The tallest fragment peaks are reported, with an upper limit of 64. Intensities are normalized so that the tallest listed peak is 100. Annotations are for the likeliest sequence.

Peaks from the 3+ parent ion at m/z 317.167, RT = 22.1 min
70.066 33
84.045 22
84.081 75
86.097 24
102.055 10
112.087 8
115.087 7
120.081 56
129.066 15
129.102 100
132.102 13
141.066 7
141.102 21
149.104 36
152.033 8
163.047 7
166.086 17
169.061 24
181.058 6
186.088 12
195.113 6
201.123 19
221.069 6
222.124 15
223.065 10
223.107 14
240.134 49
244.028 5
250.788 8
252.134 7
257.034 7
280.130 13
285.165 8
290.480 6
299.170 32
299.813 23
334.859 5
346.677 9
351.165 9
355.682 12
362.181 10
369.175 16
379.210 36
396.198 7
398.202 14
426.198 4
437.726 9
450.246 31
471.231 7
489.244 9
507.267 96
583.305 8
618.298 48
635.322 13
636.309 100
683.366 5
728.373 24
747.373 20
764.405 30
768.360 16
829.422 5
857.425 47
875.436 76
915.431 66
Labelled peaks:
  84.045 imm E-H2O
  84.081 imm K-NH3
  102.055 imm E
  112.087 imm R-NH3
  120.081 imm F
  129.066 internal GA
  166.086 y1
  169.061 b2-NH3
  186.088 b2
  223.107 y2
  285.165 internal GAR
  355.682 b7-NH3²⁺
  362.181 y3-NH3
  379.210 y3
  426.198 b4-NH3
  437.726 y8-H2O²⁺
  450.246 y4
  507.267 y5
  618.298 y6-H2O
  636.309 y6
  747.373 y7-NH3
  764.405 y7
  875.436 y8-NH3
Proposed peptides: {"GQKEGARGF": 0.99}
Chemical formula: C40H64N14O13
Calculated mass: 948.4777 Da
Bonds covered: 7 of 8
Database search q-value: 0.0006

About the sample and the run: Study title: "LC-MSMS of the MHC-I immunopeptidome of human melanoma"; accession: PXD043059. The sample was sourced from Homo sapiens. Sample conditions: extract: MHC class I immunoprecipitated peptides. A protease was not used on the sample before the peptides were measured. Data acquired on orbitrap.